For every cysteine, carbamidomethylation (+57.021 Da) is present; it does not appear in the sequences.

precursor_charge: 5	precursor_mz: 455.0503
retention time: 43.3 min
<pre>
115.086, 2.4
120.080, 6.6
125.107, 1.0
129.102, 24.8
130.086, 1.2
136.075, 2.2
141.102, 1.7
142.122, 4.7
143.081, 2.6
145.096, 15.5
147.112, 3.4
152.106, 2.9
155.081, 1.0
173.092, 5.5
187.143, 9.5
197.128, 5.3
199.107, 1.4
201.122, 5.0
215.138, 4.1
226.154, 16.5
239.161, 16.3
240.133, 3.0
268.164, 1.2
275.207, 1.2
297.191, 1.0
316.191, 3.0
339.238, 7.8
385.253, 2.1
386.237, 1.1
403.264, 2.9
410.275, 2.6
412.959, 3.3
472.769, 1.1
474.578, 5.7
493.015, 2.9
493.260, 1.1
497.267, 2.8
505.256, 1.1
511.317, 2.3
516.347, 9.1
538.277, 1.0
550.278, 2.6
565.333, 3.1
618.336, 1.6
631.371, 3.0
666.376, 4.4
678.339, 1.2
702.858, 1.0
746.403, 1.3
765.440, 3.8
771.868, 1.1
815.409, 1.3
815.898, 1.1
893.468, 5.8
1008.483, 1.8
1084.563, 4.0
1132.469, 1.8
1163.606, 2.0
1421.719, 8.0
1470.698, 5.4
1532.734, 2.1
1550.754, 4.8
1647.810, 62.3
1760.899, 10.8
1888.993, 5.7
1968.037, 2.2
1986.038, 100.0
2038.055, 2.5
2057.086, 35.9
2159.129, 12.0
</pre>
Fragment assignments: 147.112 -> y(1) +K; 275.207 -> y(2) +K; 403.264 -> y(3) +Q; 516.347 -> y(4) +I; 631.371 -> y(5) +D; 316.191 -> y(5)²⁺; 746.403 -> y(6) +D; 893.468 -> y(7) +F; 1008.483 -> y(8) +D; 618.336 -> y(10)²⁺ +KV; 1421.719 -> y(12) +GE; 474.578 -> y(12)³⁺; 1550.754 -> y(13) +E; 1647.810 -> y(14) +P; 1760.899 -> y(15) +I; 1888.993 -> y(16) +K; 1986.038 -> y(17) +P; 2057.086 -> y(18) +A; 215.138 -> b(2) +LT; 511.317 -> b(5) +APK; 129.102 -> y(1)-H2O; 130.086 -> y(1)-NH3; 385.253 -> y(3)-H2O; 386.237 -> y(3)-NH3; 702.858 -> y(12)-NH3²⁺; 1532.734 -> y(13)-H2O; 815.409 -> y(14)-H2O²⁺; 815.898 -> y(14)-NH3²⁺; 1968.037 -> y(17)-H2O; 197.128 -> b(2)-H2O; 268.164 -> b(3)-H2O; 187.143 -> a(2); 145.096 -> internal-TA-CO; 155.081 -> internal-TA-H2O; 173.092 -> internal-TA; 226.154 -> internal-PK; 297.191 -> internal-APK; 339.238 -> internal-PKI; 410.275 -> internal-APKI; 565.333 -> internal-PKIPE; 120.080 -> imm(F)
Candidates, best first: {"LTAPKIPEGEKVDFDDIQKK": "99%"}
Elemental formula: C102H167N25O33 | Calculated monoisotopic mass: 2270.2158 Da | Explained intensity: 80% | Bonds covered: 16 of 19 | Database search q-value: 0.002 | Protein's organism: Mus musculus | Measured neutral mass: 2270.215 Da | Residues the ladder does not order: L1-T2, G9-E10, K11-V12

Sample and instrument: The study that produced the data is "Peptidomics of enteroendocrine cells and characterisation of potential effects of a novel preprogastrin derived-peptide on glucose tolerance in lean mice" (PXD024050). This sample is of Mus musculus origin. Protease digestion: not performed. The mass spectrometer was Q Exactive.